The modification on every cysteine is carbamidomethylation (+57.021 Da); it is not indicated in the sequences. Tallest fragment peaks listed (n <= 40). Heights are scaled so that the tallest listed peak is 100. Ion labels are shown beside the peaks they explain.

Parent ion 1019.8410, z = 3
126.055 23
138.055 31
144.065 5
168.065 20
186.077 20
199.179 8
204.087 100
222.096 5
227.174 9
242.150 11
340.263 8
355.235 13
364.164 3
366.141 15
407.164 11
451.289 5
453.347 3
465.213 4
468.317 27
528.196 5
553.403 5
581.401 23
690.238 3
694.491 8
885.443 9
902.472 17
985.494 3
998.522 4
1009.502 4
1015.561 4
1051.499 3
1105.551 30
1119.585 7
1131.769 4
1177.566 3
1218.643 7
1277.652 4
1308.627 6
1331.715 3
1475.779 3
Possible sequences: unknown
Precursor neutral mass: 3056.501 Da

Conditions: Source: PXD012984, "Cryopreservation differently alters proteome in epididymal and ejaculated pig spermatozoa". The specimen is from Sus scrofa domesticus. The sample: material: spermatozoa. Cleaved with trypsin. Instrument = TripleTOF 5600.